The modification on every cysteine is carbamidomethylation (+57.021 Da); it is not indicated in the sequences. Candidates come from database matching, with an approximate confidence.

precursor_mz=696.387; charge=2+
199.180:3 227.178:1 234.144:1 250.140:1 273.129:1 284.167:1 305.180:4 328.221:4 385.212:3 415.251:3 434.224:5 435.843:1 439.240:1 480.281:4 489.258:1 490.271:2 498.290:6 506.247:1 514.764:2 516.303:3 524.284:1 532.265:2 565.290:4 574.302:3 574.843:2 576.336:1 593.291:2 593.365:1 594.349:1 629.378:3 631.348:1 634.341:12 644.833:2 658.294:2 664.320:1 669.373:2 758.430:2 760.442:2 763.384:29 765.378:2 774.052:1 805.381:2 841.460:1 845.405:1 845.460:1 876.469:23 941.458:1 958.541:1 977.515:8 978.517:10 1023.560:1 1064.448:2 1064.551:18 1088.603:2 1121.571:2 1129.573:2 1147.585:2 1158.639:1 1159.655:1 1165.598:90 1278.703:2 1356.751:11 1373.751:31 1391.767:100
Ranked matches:
1. IITSTLEK[Lactyl]EASK [0.90]
Intensity explained: 74%
Backbone bonds with an ion: 10 of 11
Protein match: Peroxisomal bifunctional enzyme (Ehhadh, Q9DBM2)
Protein positions: 337-348
Order taken from the database: S11-K12
Peak annotations:
  234.144 y2
  305.180 y3
  434.224 y4
  634.341 y5
  763.384 y6
  876.469 y7
  977.515 y8
  489.258 y8²⁺
  1064.551 y9
  1165.598 y10
  1278.703 y11
  227.178 b2
  328.221 b3
  415.251 b4
  516.303 b5
  629.378 b6
  758.430 b7
  958.541 b8
  1158.639 b10
  1147.585 y10-H2O
  574.302 y10-H2O²⁺
  498.290 b5-H2O
  199.180 a2
  1391.767 p

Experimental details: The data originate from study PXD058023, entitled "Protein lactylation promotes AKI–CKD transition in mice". Biological source: Mus musculus. Conditions of this sample: material: kidney. Digestion: trypsin. Acquisition instrument: timsTOF Pro. These are deconvoluted peaks, so an ion of higher charge, the precursor included, can appear at its 1+ m/z.